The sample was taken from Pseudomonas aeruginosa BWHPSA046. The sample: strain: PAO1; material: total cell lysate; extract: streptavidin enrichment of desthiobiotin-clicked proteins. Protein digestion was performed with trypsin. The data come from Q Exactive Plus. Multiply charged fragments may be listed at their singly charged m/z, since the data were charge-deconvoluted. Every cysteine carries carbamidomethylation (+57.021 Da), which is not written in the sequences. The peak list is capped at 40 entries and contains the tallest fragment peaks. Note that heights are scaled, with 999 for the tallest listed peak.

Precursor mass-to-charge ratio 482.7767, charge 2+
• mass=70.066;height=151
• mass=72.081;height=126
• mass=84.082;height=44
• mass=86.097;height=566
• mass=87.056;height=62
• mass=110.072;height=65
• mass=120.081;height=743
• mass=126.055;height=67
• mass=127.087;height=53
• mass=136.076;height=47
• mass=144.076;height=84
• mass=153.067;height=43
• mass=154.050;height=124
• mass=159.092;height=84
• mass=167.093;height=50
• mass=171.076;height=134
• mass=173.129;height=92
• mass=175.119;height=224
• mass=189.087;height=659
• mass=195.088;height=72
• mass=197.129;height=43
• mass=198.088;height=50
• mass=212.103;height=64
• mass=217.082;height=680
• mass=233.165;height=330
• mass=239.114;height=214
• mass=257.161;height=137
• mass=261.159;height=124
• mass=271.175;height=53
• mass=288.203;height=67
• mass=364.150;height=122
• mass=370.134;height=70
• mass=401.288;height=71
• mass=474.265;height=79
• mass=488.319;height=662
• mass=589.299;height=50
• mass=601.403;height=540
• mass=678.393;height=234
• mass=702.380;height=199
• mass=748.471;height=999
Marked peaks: 175.12 [y1 +R], 288.20 [y2 +I], 401.29 [y3 +L], 488.32 [y4 +S], 601.40 [y5 +L], 748.47 [y6 +F], 217.08 [b2 +SE], 364.15 [b3 +F], 271.18 [y2-NH3], 189.09 [a2], 474.27 [precursor-NH3^2], 233.17 [int(FL-CO)], 261.16 [int(FL)], 86.10 [immonium L/I], 120.08 [immonium F]
First choice: SEFLSLIR
Estimated probability: 99%
Alternative assignments: nothing close
Calculated monoisotopic mass: 963.5389 Da
Error: -0.1 ppm
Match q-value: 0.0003
From protein: GTP cyclohydrolase 1 2 (folE2, Q9I351)
Protein positions: 174-181
Species: Pseudomonas aeruginosa
Residues the ladder does not order: S1-E2